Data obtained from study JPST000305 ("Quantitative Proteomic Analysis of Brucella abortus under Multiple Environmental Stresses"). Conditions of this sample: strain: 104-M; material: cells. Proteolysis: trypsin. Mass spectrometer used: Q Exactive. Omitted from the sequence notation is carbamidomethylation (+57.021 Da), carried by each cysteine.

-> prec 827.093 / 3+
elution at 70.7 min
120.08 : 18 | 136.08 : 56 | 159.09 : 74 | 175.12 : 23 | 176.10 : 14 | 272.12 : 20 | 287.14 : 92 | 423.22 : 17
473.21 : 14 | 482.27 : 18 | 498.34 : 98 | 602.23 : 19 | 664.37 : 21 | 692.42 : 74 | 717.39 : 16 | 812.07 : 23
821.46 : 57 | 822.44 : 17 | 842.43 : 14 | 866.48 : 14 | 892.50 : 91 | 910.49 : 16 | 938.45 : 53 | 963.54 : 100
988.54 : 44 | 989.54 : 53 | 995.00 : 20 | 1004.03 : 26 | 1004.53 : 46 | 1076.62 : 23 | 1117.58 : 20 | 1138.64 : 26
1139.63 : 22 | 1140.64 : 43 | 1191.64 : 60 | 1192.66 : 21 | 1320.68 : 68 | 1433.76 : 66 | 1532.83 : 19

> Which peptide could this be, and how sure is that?
  TGQWSTSAQVLEDLAAEGHPLLR (near certain, 99%)

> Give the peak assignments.
y1 = 175.12, b3 = 287.14, b4 = 473.21, y9^2 = 482.27, y4 = 498.34, y6 = 692.42, y13^2 = 717.39, y7 = 821.46, y15-NH3^2 = 822.44, y16^2 = 866.48, y8 = 892.50, y9 = 963.54, y19^2 = 1004.03, y19^2 isotope = 1004.53, y10 = 1076.62, y11 = 1191.64, y12 = 1320.68, y13 = 1433.76, y14 = 1532.83
Apparently also in the isolation window: VGDIALSSVGAYQVEGPGIQLFEK (3+), giving b3 = 272.12, y3 = 423.22, y5 = 664.37, y9 = 988.54